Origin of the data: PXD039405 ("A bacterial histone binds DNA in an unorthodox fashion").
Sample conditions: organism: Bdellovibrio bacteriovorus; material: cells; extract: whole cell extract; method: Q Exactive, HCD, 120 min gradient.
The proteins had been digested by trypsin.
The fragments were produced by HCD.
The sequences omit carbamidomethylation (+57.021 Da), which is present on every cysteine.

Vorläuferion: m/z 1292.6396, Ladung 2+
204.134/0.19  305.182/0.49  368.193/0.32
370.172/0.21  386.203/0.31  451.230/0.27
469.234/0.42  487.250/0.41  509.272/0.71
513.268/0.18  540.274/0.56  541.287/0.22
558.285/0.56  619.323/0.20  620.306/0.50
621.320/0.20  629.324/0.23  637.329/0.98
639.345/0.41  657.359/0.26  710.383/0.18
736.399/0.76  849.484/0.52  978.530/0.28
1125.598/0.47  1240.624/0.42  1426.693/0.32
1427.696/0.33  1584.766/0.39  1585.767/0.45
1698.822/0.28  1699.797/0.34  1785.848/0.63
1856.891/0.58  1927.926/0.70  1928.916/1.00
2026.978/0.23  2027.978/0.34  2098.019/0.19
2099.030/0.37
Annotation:
| m/z | ion |
|---|---|
| 204.134 | y2 |
| 305.182 | y3 |
| 509.272 | y5 |
| 637.329 | y6 |
| 736.399 | y7 |
| 849.484 | y8 |
| 978.530 | y9 |
| 1125.598 | y10 |
| 1240.624 | y11 |
| 1426.693 | y12 |
| 1584.766 | y14 |
| 1698.822 | y15 |
| 1785.848 | y16 |
| 1856.891 | y17 |
| 1927.926 | y18 |
| 2026.978 | y19 |
| 2098.019 | y20 |
| 487.250 | b6 |
| 558.285 | b7 |
| 657.359 | b8 |
| 619.323 | y6-H2O |
| 620.306 | y6-NH3 |
| 370.172 | b5-H2O |
| 469.234 | b6-H2O |
| 540.274 | b7-H2O |
| 639.345 | b8-H2O |
| 710.383 | b9-H2O |
| 1427.696 | y12 isotope |
| 1585.767 | y14 isotope |
| 1928.916 | y18 isotope |
| 2027.978 | y19 isotope |
| 2099.030 | y20 isotope |
Best hit: ATSAGVAVAASNGTWDFELVQGFTGK
Posterior probability: 0.99
Elemental formula: C115H174N30O38; Source protein: Major outer membrane protein (Bd0427, Q6MQN4); Stretches of unproven order: A1-V6, G13-T14, G22-F23, G25-K26